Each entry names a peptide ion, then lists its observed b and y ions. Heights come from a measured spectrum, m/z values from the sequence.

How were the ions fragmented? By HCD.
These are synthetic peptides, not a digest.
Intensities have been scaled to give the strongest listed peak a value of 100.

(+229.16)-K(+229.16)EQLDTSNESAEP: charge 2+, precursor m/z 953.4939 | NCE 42
<pre>
116.071/45 = y1;
587.348/43 = b6++;
587.428/26 = b1;
630.864/50 = b7++;
687.885/100 = b8++;
716.471/26 = b2;
752.406/64 = b9++;
795.922/24 = b10++;
844.529/31 = b3;
957.613/12 = b4;
1072.640/45 = b5;
1173.688/7 = b6;
1260.720/5 = b7;
1374.763/7 = b8
</pre>

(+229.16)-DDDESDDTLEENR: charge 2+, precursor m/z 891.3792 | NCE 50
<pre>
175.119/82 = y1;
289.162/49 = y2;
345.197/43 = b1;
418.204/16 = y3;
460.224/48 = b2;
547.247/5 = y4;
575.251/100 = b3;
660.331/5 = y5;
704.294/30 = b4;
761.379/13 = y6;
791.326/12 = b5;
876.406/3 = y7;
906.353/26 = b6;
1021.380/36 = b7;
1122.427/3 = b8
</pre>

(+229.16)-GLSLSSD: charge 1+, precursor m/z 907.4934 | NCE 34
<pre>
287.192/32 = b1;
400.276/82 = b2;
487.308/100 = b3;
600.392/92 = b4;
687.424/82 = b5;
774.456/48 = b6
</pre>

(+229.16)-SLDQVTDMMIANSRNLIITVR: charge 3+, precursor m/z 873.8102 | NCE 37
<pre>
175.119/100 = y1;
274.187/10 = y2;
301.205/5 = y5++;
317.202/35 = b1;
375.235/15 = y3;
430.286/20 = b2;
488.319/15 = y4;
536.335/8 = y9++;
545.313/95 = b3;
593.357/5 = y10++;
601.403/12 = y5;
628.875/5 = y11++;
673.372/73 = b4;
685.417/8 = y12++;
714.487/10 = y6;
750.938/8 = y13++;
772.440/27 = b5;
816.458/92 = y14++;
828.530/22 = y7;
896.450/5 = b14++;
924.495/12 = y16++;
953.472/12 = b15++;
974.029/10 = y17++;
988.515/95 = b7;
1010.014/22 = b16++;
1038.059/50 = y18++;
1066.556/20 = b17++;
1095.572/15 = y19++;
1119.555/32 = b8;
1123.098/8 = b18++;
1152.114/15 = y20++;
1173.622/8 = b19++;
1223.156/20 = b20++;
1250.596/25 = b9
</pre>